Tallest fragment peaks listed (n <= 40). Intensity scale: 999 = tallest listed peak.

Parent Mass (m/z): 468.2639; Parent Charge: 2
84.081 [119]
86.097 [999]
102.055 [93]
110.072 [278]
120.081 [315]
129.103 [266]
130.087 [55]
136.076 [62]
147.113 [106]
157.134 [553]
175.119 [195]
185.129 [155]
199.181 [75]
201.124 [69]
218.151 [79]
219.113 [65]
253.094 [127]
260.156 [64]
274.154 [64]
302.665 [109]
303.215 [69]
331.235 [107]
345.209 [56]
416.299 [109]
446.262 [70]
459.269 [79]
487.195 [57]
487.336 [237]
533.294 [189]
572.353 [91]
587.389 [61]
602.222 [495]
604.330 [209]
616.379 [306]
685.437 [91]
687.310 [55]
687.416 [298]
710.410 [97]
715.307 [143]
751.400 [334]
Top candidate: AIFASN[Deamidated]LAK (0.99)
Modifications: deamidation on N6
Calculated mass: 934.5124 Da
Precursor mass error: +0.9 ppm
Cleavages seen: 7 of 8
Measured neutral mass: 934.513 Da
Identified fragments:
84.081	imm. K-NH3
86.097	imm. L/I
120.081	imm. F
129.103	y1-H2O
130.087	y1-NH3
147.113	y1
157.134	a2
185.129	b2
201.124	y2-NH3
218.151	y2
219.113	internal FA
331.235	y3
446.262	y4
533.294	y5
604.330	y6
751.400	y7

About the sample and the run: Derived from Borreliella burgdorferi. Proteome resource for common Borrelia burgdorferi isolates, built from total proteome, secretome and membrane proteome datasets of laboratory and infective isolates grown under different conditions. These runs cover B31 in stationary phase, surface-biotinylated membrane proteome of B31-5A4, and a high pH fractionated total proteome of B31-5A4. The sample: run type: fraction series; strain: B31-5A4; extract: total proteome, high pH reversed-phase fractionation; fraction: fraction 2.